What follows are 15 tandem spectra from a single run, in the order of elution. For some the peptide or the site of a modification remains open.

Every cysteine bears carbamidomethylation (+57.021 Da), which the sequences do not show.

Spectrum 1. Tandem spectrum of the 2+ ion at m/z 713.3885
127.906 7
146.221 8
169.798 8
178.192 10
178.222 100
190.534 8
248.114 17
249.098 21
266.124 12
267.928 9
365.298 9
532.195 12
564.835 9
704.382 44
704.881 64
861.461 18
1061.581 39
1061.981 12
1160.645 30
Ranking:
  QHVSIIEK[GG]ETK (confidence 0.75)
  QHVSIIEKETK[GG] (confidence 0.15)
The site of the modification is ambiguous.
Peak annotations, assuming the first: 704.881 parent-NH3^2+ | 704.382 parent-H2O^2+ | 1061.581 y8 | 1160.645 y9 | 249.098 b2-NH3 | 861.461 y6 | 248.114 b2-H2O | 266.124 b2

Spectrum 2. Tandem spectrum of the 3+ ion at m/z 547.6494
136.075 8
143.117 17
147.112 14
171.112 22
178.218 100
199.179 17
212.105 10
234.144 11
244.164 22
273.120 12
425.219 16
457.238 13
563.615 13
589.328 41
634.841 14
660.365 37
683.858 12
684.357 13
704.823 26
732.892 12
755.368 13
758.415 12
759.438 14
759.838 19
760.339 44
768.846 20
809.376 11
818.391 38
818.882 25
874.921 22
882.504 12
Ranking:
  K[GG]PTVALSAVAGASQVK (confidence 0.90)
Peak annotations: 589.328 y6 | 660.365 y7 | 147.112 y1 | 759.438 y8 | 882.504 b8

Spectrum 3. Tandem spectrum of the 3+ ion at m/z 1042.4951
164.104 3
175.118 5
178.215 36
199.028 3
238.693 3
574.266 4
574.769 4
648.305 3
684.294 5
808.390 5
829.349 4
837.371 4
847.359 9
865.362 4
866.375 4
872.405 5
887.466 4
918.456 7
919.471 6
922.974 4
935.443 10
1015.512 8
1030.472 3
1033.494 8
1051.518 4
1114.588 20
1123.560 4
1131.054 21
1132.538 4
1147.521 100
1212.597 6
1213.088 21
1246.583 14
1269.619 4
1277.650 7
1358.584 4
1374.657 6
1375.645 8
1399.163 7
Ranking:
  GSGQGDSLYPVGYLDK[GG]QVPDTSVQETDR (confidence 0.90)
Peak annotations: 1147.521 y10 | 1131.054 y19^2+ | 1246.583 y11 | 935.443 y8 | 847.359 b9-H2O | 1374.657 y12 | 1212.597 y20^2+ | 175.118 y1 | 684.294 b8-H2O | 574.769 y10^2+ iso1 | 574.266 y10^2+ | 865.362 b9 | 837.371 a9 | 648.305 y5

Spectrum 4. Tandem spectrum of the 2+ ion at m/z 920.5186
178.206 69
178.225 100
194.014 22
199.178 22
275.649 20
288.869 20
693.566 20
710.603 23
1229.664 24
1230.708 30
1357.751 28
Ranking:
  LIQQQLEK[GG]ELNTLR (confidence 0.60)
Peak annotations: 1357.751 y10 | 1229.664 y9 | 199.178 a2

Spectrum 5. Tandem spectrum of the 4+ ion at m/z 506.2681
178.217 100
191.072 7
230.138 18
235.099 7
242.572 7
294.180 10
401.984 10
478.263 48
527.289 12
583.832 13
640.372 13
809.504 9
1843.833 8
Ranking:
  SDAPTGDVLLDEALK[GG]HVK (confidence 0.50)
  SDAPTGDVLLDEALKHVK[GG] (confidence 0.05)
The site of the modification is ambiguous.
Peak annotations, assuming the first: 583.832 y9^2+ | 640.372 y10^2+ | 527.289 y8^2+ | 809.504 y6

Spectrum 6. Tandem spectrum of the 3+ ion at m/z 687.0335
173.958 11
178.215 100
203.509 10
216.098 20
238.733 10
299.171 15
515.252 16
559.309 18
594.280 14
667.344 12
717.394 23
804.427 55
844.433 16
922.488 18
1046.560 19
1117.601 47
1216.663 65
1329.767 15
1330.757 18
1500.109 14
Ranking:
  SGASEANLIVAK[GG]SWADVVK (confidence 0.90)
Peak annotations: 1216.663 y10 | 804.427 y7 | 1117.601 y9 | 717.394 y6 | 216.098 b3 | 1046.560 y8 | 559.309 y9^2+ | 922.488 y16^2+ | 1329.767 y11 | 299.171 ANL internal

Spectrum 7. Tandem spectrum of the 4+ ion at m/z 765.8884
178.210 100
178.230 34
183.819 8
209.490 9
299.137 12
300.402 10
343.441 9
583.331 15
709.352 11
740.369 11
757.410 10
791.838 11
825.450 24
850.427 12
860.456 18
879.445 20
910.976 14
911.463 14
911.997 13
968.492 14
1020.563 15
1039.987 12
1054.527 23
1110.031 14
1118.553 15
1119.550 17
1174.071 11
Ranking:
  RLQGQLEQGDDTAAERLEK[GG]VYEELR (confidence 0.90)
Peak annotations: 825.450 b7 | 1054.527 y17^2+ | 860.456 y13^2+ | 583.331 b5 | 1118.553 y18^2+ | 910.976 y14^2+ | 1110.031 y18-NH3^2+ | 968.492 y15^2+ | 709.352 y5 | 1174.071 y19-H2O^2+

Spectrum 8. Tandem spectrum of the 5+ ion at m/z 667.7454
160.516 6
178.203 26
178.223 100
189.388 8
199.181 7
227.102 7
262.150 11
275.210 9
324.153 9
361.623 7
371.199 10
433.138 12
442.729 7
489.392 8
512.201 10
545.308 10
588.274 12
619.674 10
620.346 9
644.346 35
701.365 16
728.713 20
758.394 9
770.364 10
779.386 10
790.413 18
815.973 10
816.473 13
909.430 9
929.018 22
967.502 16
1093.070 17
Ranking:
  KLECLPPEPSPDDPESVK[GG]IIFKLPNDSR (confidence 0.75)
  KLECLPPEPSPDDPESVKIIFK[GG]LPNDSR (confidence 0.10)
The site of the modification is ambiguous.
Peak annotations, assuming the first: 644.346 b5 | 929.018 y15^2+ | 728.713 y18^3+ | 701.365 y6 | 967.502 b8 | 816.473 y13^2+ iso1 | 588.274 y5 | 262.150 y2 | 619.674 y15^3+ | 545.308 y9^2+ | 815.973 y13^2+ | 371.199 b6^2+ | 512.201 PSPDD internal

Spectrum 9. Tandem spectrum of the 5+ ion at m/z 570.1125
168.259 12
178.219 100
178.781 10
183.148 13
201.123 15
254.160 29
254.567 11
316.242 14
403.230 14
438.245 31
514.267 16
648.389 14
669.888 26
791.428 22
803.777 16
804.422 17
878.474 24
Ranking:
  RPPSPIK[GG]FDLNEPLHLSFLQNAAK (confidence 0.90)
Peak annotations: 438.245 b4 | 254.160 b2 | 669.888 y12^2+ | 878.474 y8 | 791.428 y7 | 803.777 y20^3+ | 514.267 y5-NH3 | 201.123 y2-NH3 | 403.230 y4 | 648.389 b6

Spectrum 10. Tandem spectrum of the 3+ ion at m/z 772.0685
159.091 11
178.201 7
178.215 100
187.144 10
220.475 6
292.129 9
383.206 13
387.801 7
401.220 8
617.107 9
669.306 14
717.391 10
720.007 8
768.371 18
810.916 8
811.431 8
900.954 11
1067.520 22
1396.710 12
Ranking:
  LTWLYQLSK[GG]GELVTNCFK (confidence 0.90)
Peak annotations: 1067.520 y9 | 768.371 y6 | 669.306 y5 | 383.206 b3-H2O | 1396.710 y11 | 900.954 y14^2+ | 159.091 immonium W | 187.144 a2 | 292.129 YQ internal | 810.916 y13-NH3^2+ | 401.220 b3

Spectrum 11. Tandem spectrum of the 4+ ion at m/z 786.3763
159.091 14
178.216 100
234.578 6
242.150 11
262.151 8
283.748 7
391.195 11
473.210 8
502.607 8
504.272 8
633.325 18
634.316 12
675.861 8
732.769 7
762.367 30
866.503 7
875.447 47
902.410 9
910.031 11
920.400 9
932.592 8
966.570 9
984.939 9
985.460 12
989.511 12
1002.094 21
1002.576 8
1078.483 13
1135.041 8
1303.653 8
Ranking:
  KDETSTSGNFSVDEK[GG]TQWILEEIESR (confidence 0.75)
  K[GG]DETSTSGNFSVDEKTQWILEEIESR (confidence 0.15)
The site of the modification is ambiguous.
Peak annotations, assuming the first: 875.447 y7 | 762.367 y6 | 633.325 y5 | 159.091 immonium W | 391.195 y3 | 920.400 b9 | 984.939 b17^2+ | 262.151 y2 | 504.272 y4

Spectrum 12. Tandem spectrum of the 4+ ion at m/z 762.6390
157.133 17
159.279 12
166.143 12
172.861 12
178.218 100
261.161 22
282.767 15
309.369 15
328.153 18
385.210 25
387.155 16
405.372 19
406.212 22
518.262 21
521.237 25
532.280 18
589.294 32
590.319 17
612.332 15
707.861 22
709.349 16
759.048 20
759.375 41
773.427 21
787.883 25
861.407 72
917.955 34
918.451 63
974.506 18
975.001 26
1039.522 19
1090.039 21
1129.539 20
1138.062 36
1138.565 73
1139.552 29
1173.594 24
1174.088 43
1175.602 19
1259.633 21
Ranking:
  IAEAFGIAPTEILFCTLNSHK[GG]VDMQK (confidence 0.90)
Peak annotations: 1138.565 y18^2+ iso1 | 861.407 y13^2+ | 918.451 y14^2+ iso1 | 1174.088 y19^2+ iso1 | 1138.062 y18^2+ | 917.955 y14^2+ | 589.294 b6 | 975.001 y15^2+ iso1 | 787.883 y12^2+ | 385.210 b4 | 521.237 y4 | 1173.594 y19^2+ | 406.212 y3 | 707.861 y11^2+ | 773.427 b8 | 759.048 y18^3+ | 1129.539 y18-NH3^2+ | 974.506 y15^2+ | 532.280 b5 | 328.153 PTE internal | 157.133 a2

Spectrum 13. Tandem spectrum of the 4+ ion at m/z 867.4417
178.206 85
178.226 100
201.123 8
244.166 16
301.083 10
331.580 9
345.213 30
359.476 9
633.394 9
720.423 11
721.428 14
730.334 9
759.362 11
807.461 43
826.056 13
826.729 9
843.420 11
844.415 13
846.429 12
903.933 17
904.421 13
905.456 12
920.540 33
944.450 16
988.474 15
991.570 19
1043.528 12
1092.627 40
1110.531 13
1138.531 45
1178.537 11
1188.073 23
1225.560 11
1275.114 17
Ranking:
  MK[GG]DNDLLVSELYRDPAEDGVTALSVYLTPK (confidence 0.90)
Peak annotations: 1138.531 b19^2+ | 807.461 y7 | 1092.627 y10 | 920.540 y8 | 345.213 y3 | 1188.073 b20^2+ | 991.570 y9 | 903.933 b14^2+ | 944.450 b7 | 244.166 y2 | 826.056 b21^3+ | 846.429 b13^2+ | 1043.528 b8 | 759.362 b19^3+ | 720.423 y6 | 201.123 VT internal

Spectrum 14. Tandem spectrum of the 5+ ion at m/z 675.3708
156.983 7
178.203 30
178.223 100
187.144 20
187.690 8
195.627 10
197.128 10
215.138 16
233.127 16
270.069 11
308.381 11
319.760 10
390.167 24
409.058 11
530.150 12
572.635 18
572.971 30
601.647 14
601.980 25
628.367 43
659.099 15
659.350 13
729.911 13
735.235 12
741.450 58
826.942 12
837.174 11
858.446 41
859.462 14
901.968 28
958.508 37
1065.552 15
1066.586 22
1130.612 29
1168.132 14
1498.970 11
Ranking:
  KGELSIIPYEITLLSPCLHM[Oxidation]LPHLHFGLK (confidence 0.90)
Peak annotations: 741.450 b7 | 628.367 b6 | 858.446 y14^2+ | 958.508 y16^2+ | 572.971 y14^3+ iso1 | 1130.612 b10 | 901.968 y15^2+ | 601.980 y15^3+ iso1 | 390.167 PYE internal | 572.635 y14^3+ | 601.647 y15^3+ | 729.911 y12^2+

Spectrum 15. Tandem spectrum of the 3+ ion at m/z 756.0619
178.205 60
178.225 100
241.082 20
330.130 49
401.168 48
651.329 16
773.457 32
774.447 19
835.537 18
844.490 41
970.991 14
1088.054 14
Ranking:
  [Acetyl]-TDAAVSFAK[GG]DFLAGGVAAAISK (confidence 0.60)
Peak annotations: 330.130 b3 | 401.168 b4 | 844.490 y10 | 773.457 y9 | 241.082 b2-H2O

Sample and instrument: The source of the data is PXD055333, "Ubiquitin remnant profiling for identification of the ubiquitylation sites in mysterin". The sample was sourced from Homo sapiens. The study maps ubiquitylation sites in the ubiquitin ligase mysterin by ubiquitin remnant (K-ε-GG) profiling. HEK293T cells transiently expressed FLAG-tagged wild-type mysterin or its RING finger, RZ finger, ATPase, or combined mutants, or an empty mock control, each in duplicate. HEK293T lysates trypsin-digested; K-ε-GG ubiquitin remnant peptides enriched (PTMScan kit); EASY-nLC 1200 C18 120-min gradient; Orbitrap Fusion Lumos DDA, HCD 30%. Experimental condition: strain: HEK293T; material: cells; genotype: mysterin RING finger mutant (H4014N) overexpression; extract: K-ε-GG ubiquitin remnant peptide enrichment. The digestion used trypsin. Fragmentation was carried out by HCD, with Orbitrap Fusion Lumos as the instrument.